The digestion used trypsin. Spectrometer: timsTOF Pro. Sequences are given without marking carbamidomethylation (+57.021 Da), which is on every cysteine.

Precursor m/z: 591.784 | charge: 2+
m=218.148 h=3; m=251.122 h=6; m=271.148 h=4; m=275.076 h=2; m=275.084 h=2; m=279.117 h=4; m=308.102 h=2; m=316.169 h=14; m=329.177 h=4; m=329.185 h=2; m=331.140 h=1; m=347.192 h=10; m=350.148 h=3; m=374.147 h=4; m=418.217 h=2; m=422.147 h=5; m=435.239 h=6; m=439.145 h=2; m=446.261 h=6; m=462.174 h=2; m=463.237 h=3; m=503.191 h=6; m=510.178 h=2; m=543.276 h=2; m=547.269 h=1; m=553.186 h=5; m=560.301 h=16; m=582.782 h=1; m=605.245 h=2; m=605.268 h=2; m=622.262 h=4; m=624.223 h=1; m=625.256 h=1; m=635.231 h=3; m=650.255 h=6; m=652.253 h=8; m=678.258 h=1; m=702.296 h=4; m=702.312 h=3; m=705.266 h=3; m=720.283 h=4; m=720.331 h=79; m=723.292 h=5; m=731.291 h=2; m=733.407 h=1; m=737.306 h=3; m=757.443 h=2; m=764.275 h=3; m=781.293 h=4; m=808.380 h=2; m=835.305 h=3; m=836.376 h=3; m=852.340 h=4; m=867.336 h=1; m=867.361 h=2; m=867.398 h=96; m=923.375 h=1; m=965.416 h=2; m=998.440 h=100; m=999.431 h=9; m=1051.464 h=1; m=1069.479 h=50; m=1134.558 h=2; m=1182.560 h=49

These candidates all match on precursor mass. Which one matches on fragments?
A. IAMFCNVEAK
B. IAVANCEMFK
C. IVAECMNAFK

Which one? A, IAMFCNVEAK. Matches among the b and y ions: 13 for A, 2 for B and 1 for C.

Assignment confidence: 0.99
Peak assignments: y2 (218.148), int. MF-CO (251.122), int. MF (279.117), b3 (316.169), y3-H2O (329.185), y3 (347.192), int. CNV (374.147), int. FCN (422.147), a4 (435.239), int. MFC (439.145), y4 (446.261), b4 (463.237), int. CNVE (503.191), y5-NH3 (543.276), int. MFCN (553.186), y5 (560.301), precursor-H2O 2+ (582.782), y6-H2O (702.312), b6-NH3 (720.283), y6 (720.331), b6 (737.306), a7 (808.380), b7 (836.376), y7 (867.398), b8 (965.416), y8 (998.440), y9-H2O (1051.464), y9 (1069.479), precursor (1182.560)